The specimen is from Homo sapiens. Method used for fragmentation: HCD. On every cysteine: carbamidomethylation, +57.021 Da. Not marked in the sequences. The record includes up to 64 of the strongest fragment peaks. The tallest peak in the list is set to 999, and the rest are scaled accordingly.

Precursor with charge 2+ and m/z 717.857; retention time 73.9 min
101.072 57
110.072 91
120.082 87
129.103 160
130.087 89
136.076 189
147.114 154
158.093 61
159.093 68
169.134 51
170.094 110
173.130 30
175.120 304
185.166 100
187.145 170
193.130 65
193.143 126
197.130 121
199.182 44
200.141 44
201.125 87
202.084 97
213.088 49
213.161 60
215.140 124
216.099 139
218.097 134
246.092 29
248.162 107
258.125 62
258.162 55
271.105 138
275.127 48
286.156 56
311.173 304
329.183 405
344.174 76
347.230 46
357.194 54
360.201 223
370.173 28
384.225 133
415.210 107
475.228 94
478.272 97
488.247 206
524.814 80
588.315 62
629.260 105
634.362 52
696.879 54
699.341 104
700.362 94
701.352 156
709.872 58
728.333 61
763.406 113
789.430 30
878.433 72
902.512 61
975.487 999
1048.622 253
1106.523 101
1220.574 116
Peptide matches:
- LTNMPDEGVMVTK (0.99)
Molecular formula: C60H103N15O21S2; Calculated mass: 1433.6894 Da; Bonds covered: 10 of 12; Source protein: Interleukin-1 receptor antagonist protein (IL1RN, P18510); Species: Homo sapiens; Precursor neutral mass: 1433.699 Da; Residues the ladder does not order: L1-T2, G8-V9
What each peak is: 975.487 [y9], 329.183 [b3], 311.173 [b3-H2O], 488.247 [y9 2+], 187.145 [a2], 129.103 [y1-H2O], 147.114 [y1], 216.099 [TN internal], 218.097 [NM-CO internal], 215.140 [b2], 197.130 [b2-H2O], 1220.574 [y11], 763.406 [y7], 248.162 [y2], 629.260 [PDEGVM internal], 1106.523 [y10], 478.272 [y4], 130.087 [y1-NH3], 201.125 [VT internal], 878.433 [y8], 634.362 [y6], 213.088 [PD internal], 347.230 [y3], 173.130 [VT-CO internal], 246.092 [NM internal]